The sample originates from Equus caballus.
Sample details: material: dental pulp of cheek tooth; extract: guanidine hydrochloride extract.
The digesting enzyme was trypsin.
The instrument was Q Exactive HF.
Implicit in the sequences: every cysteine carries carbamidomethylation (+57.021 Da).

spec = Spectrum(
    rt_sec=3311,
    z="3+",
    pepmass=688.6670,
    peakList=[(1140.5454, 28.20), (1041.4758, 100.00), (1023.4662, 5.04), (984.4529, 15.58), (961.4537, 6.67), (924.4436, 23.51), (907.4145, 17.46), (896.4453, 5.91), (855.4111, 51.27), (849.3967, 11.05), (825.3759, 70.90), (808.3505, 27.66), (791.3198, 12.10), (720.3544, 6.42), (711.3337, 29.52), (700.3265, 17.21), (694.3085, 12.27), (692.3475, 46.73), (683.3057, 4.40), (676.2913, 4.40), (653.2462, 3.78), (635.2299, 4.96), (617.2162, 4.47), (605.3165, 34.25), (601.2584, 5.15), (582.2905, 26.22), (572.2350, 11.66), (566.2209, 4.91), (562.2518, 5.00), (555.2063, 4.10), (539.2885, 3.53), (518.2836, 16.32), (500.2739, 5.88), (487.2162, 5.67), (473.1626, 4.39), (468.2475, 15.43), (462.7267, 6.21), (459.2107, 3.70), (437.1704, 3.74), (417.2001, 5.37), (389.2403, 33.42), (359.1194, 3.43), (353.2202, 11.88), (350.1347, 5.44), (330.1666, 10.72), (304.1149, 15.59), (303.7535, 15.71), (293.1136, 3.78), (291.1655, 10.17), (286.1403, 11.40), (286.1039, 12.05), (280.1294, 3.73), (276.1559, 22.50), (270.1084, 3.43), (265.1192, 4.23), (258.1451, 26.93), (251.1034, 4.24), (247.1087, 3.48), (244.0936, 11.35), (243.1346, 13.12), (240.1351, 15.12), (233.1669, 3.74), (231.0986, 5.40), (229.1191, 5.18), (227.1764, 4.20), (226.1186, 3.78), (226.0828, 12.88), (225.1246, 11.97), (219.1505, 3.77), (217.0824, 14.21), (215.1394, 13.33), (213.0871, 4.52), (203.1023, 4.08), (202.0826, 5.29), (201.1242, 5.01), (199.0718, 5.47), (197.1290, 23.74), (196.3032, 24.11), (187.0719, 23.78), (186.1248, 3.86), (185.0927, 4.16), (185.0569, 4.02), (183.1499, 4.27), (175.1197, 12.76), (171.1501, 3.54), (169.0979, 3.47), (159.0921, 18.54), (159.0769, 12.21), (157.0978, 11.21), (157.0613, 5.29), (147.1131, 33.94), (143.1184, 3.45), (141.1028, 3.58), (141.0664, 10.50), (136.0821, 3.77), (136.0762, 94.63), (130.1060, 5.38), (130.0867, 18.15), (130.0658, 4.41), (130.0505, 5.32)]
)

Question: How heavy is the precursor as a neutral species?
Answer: (m/z − 1.00728) × 3 = 2062.979 Da.

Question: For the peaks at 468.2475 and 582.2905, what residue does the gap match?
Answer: Gap 114.0430: asparagine (N), residue mass 114.0429.

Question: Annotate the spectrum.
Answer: 130.0867 y(1)-NH3; 136.0762 Imm-Y; 147.1131 y(1); 157.0978 internal VG; 159.0769 internal GE-CO; 187.0719 internal GE; 197.1290 a(2); 199.0718 internal SE-H2O; 215.1394 internal EL-CO; 217.0824 internal SE; 225.1246 b(2); 226.0828 internal NE-H2O; 243.1346 internal EL; 244.0936 internal NE; 251.1034 internal YS; 258.1451 y(2)-H2O; 265.1192 internal EY-CO; 276.1559 y(2); 286.1039 internal SSE-H2O; 286.1403 internal VGE; 293.1136 internal EY; 304.1149 internal SSE; 330.1666 internal SEL; 350.1347 internal GEY; 353.2202 b(3); 359.1194 internal DNE; 389.2403 y(3); 417.2001 internal SSEL; 437.1704 internal GEYS; 459.2107 internal SELE; 462.7267 b(8)++; 468.2475 b(4); 473.1626 internal DNEN; 487.2162 internal KDNE; 500.2739 y(4)-H2O; 518.2836 y(4); 582.2905 b(5); 605.3165 y(5); 692.3475 y(6); 694.3085 b(6)-NH3; 711.3337 b(6); 808.3505 b(7)-NH3; 825.3759 b(7); 855.4111 y(7); 896.4453 a(8); 907.4145 b(8)-NH3; 924.4436 b(8); 984.4529 y(8); 1023.4662 y(9)-H2O; 1041.4758 y(9); 1140.5454 y(10)

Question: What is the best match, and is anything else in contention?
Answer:
1. [Gln->pyro-Glu]-QLKDNENVVGEYSSELEK, probability 99%